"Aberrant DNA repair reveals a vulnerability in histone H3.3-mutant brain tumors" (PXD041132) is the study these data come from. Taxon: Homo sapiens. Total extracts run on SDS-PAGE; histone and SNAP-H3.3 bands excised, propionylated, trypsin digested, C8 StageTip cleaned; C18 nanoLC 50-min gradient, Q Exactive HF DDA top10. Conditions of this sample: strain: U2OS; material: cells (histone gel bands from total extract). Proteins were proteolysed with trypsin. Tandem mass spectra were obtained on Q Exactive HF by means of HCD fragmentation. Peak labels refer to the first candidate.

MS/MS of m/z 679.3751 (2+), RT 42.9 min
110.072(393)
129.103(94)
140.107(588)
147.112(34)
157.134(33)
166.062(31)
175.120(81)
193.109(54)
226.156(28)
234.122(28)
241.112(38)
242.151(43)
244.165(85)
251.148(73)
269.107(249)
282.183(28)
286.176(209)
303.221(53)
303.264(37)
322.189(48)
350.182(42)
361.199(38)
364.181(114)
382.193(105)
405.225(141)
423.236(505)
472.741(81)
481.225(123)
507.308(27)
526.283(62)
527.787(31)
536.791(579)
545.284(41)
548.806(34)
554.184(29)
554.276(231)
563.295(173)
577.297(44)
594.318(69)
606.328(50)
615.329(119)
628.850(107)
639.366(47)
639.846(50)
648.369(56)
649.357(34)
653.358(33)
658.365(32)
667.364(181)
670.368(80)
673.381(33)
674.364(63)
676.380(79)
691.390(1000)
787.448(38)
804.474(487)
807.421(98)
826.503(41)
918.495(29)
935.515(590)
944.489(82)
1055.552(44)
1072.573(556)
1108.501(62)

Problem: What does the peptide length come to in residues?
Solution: The peptide is 11 residues long.

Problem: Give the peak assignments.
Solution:
147.112: y1 +K
507.308: y4 +GFR
691.390: y6 +PS
804.474: y7 +L
935.515: y8 +M
1072.573: y9 +H
536.791: y9++
628.850: y10++ +K[Propionyl]
286.176: b2 +TK[Propionyl]
423.236: b3 +H
554.276: b4 +M
667.364: b5 +L
606.328: b10++
129.103: y1-H2O
673.381: y6-H2O
674.364: y6-NH3
787.448: y7-NH3
918.495: y8-NH3
527.787: y9-H2O++
405.225: b3-H2O
649.357: b5-H2O
526.283: a4
639.366: a5
670.368: prec-H2O++
241.112: int. HM-CO
269.107: int. HM
322.189: int. K[Propionyl]H
361.199: int. GFR
382.193: int. HML
545.284: int. PSGFR
110.072: H immonium

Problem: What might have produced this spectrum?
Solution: TK[Propionyl]HMLPSGFRK
ID confidence: strong

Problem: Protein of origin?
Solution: Large ribosomal subunit protein eL32 (RPL32, P62910), residues 66 to 76.